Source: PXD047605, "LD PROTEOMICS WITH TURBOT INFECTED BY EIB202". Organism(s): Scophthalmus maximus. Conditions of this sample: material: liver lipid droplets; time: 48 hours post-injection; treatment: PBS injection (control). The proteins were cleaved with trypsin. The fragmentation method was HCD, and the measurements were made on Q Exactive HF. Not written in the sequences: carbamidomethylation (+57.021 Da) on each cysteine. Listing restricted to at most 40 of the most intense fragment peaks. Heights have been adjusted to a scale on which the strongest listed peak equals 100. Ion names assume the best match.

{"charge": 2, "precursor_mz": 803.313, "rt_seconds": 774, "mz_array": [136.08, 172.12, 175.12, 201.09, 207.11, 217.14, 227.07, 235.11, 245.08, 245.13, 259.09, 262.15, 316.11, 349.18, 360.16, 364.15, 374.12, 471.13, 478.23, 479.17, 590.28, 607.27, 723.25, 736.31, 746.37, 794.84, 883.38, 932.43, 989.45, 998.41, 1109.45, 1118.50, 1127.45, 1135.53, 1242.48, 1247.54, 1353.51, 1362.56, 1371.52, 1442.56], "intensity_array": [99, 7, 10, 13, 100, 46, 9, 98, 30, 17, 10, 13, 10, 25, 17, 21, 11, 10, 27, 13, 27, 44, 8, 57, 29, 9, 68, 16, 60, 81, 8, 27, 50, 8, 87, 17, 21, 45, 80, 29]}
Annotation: a2 = 207.11, imm. Y = 136.08, b2 = 235.11, y10 = 1242.48, y8 = 998.41, y11 = 1371.52, y7 = 883.38, y6 = 736.31, y9 = 1127.45, y5 = 607.27, internal ED = 245.08, y12 = 1442.56, y4 = 478.23, y3 = 349.18, y11-H2O = 1353.51, b3 = 364.15, y2 = 262.15, internal AE = 201.09, internal EDE = 374.12, y1 = 175.12, internal EE = 259.09, internal AED = 316.11, internal ED-H2O = 227.07, b6 = 723.25, y9-H2O = 1109.45
Best match: YAEDEDFEEESSR (very high)
PTMs: none | Elemental formula: C66H92N16O31 | Monoisotopic mass: 1604.6114 Da | Intensity explained: 74% | Bond coverage: 12 of 12 | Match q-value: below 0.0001 | Precursor neutral mass: 1604.611 Da